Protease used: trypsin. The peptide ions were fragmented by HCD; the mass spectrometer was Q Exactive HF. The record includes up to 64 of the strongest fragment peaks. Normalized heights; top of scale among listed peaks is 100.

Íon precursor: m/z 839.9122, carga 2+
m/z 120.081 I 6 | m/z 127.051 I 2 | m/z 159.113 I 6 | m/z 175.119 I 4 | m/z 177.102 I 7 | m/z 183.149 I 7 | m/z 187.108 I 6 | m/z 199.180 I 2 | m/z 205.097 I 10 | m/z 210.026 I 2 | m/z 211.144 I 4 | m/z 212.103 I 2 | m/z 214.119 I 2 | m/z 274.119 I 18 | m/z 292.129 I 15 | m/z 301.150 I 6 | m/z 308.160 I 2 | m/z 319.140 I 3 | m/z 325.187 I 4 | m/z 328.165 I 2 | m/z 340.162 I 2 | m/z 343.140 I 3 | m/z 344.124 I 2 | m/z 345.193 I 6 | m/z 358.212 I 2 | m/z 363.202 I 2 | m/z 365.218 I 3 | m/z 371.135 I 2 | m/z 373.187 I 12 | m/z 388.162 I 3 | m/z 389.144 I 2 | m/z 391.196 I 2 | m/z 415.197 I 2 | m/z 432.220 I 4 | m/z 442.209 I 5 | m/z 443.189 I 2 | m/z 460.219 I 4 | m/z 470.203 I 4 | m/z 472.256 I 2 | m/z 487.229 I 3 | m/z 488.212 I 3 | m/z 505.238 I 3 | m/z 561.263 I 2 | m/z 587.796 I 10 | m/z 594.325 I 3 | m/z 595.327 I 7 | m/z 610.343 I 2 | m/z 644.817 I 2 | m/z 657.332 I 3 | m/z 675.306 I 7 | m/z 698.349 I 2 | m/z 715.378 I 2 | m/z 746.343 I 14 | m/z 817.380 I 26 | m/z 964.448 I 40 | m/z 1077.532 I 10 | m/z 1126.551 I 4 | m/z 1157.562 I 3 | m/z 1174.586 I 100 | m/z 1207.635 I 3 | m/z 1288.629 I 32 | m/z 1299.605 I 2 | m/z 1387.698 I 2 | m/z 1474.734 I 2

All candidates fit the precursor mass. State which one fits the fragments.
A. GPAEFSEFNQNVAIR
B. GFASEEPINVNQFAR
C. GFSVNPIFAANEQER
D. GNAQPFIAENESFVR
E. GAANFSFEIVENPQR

Option: C; peptide: GFSVNPIFAANEQER. Compare the matched b and y ions: 1 for A, 3 for B, 19 for C, 1 for D and 1 for E.

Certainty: 0.99
Labelled peaks:
imm(F)	120.081
int. SV-CO	159.113
y1	175.119
a2	177.102
int. PI-CO	183.149
int. SV	187.108
b2	205.097
int. PI	211.144
int. NP	212.103
int. VN	214.119
b3-H2O	274.119
b3	292.129
int. SVN	301.150
int. NPI	325.187
int. PIF	358.212
a4	363.202
b4-H2O	373.187
b4	391.196
y3-NH3	415.197
y3	432.220
int. ANEQ	443.189
int. NPIF	472.256
b5-H2O	487.229
b5-NH3	488.212
b5	505.238
y4	561.263
y10²⁺	587.796
y11²⁺	644.817
y5	675.306
b7-NH3	698.349
b7	715.378
y6	746.343
y7	817.380
y8	964.448
y9	1077.532
y10-NH3	1157.562
y10	1174.586
y11	1288.629
y12	1387.698
y13	1474.734